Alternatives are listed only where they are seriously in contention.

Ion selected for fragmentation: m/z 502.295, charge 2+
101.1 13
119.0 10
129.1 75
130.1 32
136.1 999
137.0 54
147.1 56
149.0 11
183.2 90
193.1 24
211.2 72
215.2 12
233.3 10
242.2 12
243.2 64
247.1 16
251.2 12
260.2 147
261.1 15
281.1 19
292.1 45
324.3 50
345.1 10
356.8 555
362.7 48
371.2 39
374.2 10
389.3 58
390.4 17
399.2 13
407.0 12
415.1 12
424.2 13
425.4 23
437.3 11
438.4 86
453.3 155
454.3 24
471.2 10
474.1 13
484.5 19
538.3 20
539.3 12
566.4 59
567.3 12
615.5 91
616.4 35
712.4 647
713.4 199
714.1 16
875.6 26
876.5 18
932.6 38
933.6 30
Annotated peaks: 147.1 y1 +K; 260.2 y2 +L; 615.5 y5 +IIE; 712.4 y6 +P; 356.8 y6++; 875.6 y7 +Y; 438.4 y7++; 932.6 y8 +G; 292.1 b3 +AGY; 243.2 y2-NH3; 136.1 immonium Y; 616.4 y5 M+1; 713.4 y6 M+1; 876.5 y7 M+1
Possible identities:
#1 AGYPIIELK, probability 99%
PTMs: none; Calculated monoisotopic mass: 1002.5750 Da; Intensity explained: 72%; Backbone bonds with an ion: 6 of 8; Precursor neutral mass: 1002.575 Da

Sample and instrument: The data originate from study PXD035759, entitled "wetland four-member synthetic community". Experimental condition: organism: Ruminiclostridium cellulolyticum + Desulfovibrio vulgaris + Methanospirillum hungatei + Methanosaeta concilii; strain: H10 + Hildenborough + JF-1 + GP6; material: cells (quad-culture cell pellet); medium: modified VM medium with 10 g/L cellulose. Digestion protease: trypsin. Spectra were recorded on LTQ Orbitrap Elite using HCD fragmentation. Fragments were measured at unit resolution, so match them within 0.5 m/z.